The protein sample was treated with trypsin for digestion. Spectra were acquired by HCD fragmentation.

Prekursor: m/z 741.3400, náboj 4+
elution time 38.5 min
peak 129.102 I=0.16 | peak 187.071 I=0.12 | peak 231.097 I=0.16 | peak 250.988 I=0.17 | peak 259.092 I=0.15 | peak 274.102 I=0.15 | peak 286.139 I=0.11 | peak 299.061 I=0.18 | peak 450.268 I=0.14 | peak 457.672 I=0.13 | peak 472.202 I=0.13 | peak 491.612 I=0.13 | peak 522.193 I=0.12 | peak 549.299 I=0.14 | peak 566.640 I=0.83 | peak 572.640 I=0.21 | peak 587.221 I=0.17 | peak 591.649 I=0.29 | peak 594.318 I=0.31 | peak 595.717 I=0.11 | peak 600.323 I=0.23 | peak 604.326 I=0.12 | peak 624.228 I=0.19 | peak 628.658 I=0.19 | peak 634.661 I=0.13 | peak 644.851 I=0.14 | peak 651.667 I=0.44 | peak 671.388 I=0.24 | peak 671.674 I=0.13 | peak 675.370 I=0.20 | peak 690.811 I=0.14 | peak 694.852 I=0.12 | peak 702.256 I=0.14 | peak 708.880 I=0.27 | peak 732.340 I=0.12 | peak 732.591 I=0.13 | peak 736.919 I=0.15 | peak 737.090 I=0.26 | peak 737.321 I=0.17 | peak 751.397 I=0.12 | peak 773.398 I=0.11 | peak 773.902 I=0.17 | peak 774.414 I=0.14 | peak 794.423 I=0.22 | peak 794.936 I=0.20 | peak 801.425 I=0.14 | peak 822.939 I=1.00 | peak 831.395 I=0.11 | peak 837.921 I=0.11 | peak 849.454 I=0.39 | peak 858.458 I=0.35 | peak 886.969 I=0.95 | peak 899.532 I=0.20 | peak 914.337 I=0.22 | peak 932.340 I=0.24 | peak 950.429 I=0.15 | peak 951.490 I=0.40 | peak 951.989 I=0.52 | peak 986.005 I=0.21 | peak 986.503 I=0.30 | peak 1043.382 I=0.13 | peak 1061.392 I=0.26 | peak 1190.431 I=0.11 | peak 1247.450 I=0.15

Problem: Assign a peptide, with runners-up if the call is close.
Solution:
1. IGDGEDDETEEGAGDMSQVKPVLSKAER	0.99

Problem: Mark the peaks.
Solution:
187.071	int. GE
231.097	int. ET
259.092	int. EE
286.139	b3
450.268	y8^2
472.202	b5
491.612	y13^3
572.640	y16^3
591.649	y17^3
634.661	y18^3
702.256	b7
736.919	y13^2
737.090	parent-NH3^4
794.423	y14^2
822.939	y15^2
849.454	y16-H2O^2
858.458	y16^2
886.969	y17^2
899.532	y8
914.337	b9-H2O
932.340	b9
950.429	y27^3
951.490	y18^2
951.989	y18^2 13C
1043.382	b10-H2O
1061.392	b10
1190.431	b11
1247.450	b12

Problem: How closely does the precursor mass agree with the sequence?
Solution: Taking 741.3450 as the calculated m/z, the error equals -6.8 ppm.

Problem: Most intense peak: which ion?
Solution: The ion at m/z 822.939 is y15^2, corresponding to the last 15 residues (GDMSQVKPVLSKAER), charge 2+.